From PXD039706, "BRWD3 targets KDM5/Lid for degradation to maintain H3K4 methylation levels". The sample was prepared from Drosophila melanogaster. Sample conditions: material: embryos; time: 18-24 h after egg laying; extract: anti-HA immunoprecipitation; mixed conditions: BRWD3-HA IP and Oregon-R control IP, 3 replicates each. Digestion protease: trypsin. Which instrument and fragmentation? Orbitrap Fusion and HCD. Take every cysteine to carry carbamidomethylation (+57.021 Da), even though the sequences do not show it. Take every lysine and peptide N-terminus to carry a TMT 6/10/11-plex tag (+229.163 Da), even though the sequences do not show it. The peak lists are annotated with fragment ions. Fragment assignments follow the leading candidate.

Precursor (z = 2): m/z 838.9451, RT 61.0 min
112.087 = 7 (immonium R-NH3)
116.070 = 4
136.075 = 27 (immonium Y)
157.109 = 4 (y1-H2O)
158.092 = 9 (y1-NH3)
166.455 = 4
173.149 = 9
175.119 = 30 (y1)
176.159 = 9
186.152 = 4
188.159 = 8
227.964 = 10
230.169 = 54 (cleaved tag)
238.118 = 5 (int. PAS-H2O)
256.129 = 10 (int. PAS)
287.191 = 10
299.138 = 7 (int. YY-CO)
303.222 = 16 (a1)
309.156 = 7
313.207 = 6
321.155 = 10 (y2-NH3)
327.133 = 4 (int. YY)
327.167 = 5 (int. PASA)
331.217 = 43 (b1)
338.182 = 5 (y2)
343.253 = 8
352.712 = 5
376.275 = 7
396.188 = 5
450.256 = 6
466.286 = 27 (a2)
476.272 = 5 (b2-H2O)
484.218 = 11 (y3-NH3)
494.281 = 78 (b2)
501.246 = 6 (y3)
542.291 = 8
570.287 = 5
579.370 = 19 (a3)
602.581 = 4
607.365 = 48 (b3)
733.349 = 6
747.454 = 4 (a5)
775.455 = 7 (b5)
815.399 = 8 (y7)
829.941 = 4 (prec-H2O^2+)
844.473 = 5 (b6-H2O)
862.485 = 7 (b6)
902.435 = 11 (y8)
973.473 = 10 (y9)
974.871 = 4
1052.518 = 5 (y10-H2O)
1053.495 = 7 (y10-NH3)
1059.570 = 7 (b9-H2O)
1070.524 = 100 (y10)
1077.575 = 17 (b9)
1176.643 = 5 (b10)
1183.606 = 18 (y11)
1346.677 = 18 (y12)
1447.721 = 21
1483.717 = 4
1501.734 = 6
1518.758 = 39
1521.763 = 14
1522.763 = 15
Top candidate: TYLPASASGVYYR
Estimated probability: 0.99
Elemental formula: C75[13C]4H118N17[15N]O22; Bonds covered: 10 of 12; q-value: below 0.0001; Neutral mass: 1675.876 Da; Order taken from the database: A7-G9